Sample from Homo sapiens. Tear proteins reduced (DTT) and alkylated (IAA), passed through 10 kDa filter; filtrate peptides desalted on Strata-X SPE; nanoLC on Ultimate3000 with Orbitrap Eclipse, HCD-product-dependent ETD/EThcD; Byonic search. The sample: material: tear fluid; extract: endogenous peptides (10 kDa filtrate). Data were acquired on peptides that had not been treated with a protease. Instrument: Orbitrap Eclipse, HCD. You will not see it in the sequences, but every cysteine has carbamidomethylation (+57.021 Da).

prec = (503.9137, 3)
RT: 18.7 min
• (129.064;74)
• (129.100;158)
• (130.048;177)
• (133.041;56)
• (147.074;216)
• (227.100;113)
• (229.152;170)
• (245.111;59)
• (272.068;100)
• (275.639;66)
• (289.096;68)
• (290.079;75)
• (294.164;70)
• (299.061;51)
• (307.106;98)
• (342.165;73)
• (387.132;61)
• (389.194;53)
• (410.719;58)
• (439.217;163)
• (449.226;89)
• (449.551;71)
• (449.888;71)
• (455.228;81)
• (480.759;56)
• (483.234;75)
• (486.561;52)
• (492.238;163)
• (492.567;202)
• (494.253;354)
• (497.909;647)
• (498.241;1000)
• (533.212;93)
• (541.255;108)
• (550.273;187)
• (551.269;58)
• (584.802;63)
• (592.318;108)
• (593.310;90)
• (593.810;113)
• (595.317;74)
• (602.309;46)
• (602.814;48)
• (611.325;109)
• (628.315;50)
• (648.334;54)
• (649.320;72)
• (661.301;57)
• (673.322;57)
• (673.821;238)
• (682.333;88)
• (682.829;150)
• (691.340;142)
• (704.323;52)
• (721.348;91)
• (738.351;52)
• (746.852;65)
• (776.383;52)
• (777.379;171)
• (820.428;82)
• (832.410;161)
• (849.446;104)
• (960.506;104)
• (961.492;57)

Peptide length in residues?
11 amino acid residues.

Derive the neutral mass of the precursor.
1508.719 Da, the result of (m/z minus 1.00728) times 3.

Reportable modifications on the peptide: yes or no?
None.

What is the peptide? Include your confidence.
QCLRYKKPECQ
Estimated probability: 0.99
Runners-up: n/a

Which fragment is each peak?
ion	m/z
y_1-17	130.048
y_1	147.074
b_2-17	272.068
b_2	289.096
y_2-17	290.079
y_2	307.106
int PEC	387.132
b_7-17^2	480.759
precursor-18^3	497.909
precursor-17^3	498.241
y_4	533.212
b_4-17	541.255
b_9-18^2	593.310
b_9-17^2	593.810
b_9^2	602.309
y_9-17^2	602.814
y_9^2	611.325
y_5	661.301
b_10-18^2	673.322
b_10-17^2	673.821
b_10^2	682.333
y_10-17^2	682.829
y_10^2	691.340
b_5-17	704.323
b_5	721.348
b_6-17	832.410
b_6	849.446
b_7-17	960.506

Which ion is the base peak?
Ion precursor-17^3 is the peak at m/z 498.241: the whole peptide after loss of ammonia.

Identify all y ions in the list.
y1, y2, y4, y5, y9 and y10.